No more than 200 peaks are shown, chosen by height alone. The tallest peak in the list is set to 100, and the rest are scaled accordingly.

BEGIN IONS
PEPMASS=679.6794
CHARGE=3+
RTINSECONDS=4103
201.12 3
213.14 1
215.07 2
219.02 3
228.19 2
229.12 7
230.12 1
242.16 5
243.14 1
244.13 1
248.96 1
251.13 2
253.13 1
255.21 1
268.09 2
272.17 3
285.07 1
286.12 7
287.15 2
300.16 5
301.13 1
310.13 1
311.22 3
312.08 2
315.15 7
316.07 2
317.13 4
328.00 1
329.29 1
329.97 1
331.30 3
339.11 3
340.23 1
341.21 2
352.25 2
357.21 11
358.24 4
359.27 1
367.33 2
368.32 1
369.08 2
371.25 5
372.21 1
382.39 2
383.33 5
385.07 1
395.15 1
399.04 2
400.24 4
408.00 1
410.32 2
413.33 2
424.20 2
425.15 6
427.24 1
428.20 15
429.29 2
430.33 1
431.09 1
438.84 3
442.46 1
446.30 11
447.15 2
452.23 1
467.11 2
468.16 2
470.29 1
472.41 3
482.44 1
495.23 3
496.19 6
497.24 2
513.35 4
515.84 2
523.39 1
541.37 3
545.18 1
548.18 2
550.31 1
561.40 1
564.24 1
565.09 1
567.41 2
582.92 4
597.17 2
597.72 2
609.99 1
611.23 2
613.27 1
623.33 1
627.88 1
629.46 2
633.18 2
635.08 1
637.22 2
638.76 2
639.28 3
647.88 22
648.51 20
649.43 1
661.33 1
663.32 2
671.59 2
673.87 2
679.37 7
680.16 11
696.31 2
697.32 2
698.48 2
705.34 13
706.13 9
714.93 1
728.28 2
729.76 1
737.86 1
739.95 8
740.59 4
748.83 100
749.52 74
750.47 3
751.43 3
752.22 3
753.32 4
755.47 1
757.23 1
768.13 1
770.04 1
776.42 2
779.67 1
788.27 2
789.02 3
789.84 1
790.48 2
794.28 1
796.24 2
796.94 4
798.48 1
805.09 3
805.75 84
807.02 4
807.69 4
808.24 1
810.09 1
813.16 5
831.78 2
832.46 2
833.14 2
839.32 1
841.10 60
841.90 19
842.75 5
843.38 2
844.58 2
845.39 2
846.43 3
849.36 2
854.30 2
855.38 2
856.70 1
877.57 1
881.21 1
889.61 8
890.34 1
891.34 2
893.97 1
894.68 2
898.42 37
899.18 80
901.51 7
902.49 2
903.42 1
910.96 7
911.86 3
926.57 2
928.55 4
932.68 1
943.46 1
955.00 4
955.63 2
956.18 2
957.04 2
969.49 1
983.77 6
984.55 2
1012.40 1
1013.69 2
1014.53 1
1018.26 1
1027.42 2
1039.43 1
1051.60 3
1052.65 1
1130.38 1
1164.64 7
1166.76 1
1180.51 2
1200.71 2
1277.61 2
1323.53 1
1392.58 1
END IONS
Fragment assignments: 317.13 y3; 446.30 y4; 515.84 y9^2; 647.88 y11^2; 705.34 y12^2; 748.83 y13^2; 805.75 y14^2; 841.10 y15^2; 898.42 y16^2; 955.00 y17^2; 983.77 y18^2; 242.16 b3; 357.21 b4; 428.20 b5; 541.37 b6; 739.95 y13-18^2; 889.61 y16-18^2; 358.24 b4 iso1; 429.29 b5 iso1; 447.15 y4 iso1
Assignment: AGLDAISDTYSIIRDEAAR, 0.99
Elemental formula: C86H141N25O32 | Monoisotopic mass: 2036.0174 Da | Precursor mass error: -0.5 ppm | Intensity explained: 40% | Source protein: DNA replication licensing factor MCM7 (MCM7, P43299) | Order not shown by the fragments: T9-Y10, S11-D15, A17-R19

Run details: Source organism: Arabidopsis thaliana. Sample conditions: genotype: DCS6 overexpression (YFP tag); treatment: immunoprecipitation bait DCS6 (YFP tag). Protease used: trypsin. Instrument: Orbitrap Fusion; fragmentation: HCD. Fragment masses are of low resolution, good to about 0.5 m/z.